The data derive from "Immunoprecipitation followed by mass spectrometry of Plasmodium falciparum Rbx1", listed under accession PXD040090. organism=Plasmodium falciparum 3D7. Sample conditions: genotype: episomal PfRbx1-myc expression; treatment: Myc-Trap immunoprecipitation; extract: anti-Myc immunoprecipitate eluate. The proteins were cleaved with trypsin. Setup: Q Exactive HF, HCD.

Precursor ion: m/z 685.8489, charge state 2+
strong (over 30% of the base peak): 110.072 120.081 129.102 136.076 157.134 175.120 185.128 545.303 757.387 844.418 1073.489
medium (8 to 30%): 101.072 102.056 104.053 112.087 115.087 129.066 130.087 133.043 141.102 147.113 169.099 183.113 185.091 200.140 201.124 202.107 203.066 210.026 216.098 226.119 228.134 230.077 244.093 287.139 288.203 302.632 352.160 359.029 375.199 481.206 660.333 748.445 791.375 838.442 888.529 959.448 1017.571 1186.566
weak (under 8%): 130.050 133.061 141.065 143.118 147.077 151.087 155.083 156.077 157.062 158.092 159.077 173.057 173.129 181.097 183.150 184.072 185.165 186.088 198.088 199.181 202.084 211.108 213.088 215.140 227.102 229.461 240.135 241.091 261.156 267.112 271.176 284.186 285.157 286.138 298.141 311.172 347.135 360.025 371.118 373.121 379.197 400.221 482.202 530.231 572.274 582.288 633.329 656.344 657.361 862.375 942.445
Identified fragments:
mz,ion
102.056,immonium E
112.087,immonium R-NH3
157.134,a2
158.092,y1-NH3
175.120,y1
185.128,b2
286.138,internal-DGL
287.139,y2-NH3
375.199,y3
379.197,y7^2
545.303,y5
660.333,y6
757.387,y7
844.418,y8
959.448,y9
1073.489,y10
1186.566,y11
Proposed peptides:
  ALLNDSPDGLAER (0.99)
Modifications: none
Elemental formula: C57H95N17O22
Calculated mass: 1369.6838 Da
Mass error: -0.4 ppm
Share of listed intensity explained: 34%
Bond coverage: 9 of 12
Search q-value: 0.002
Protein match: Chaperone protein ClpB1 (PF3D7_0816600, Q8IB03)
Neutral mass: 1369.683 Da
Order taken from the database: A1-L2, G9-L10, A11-E12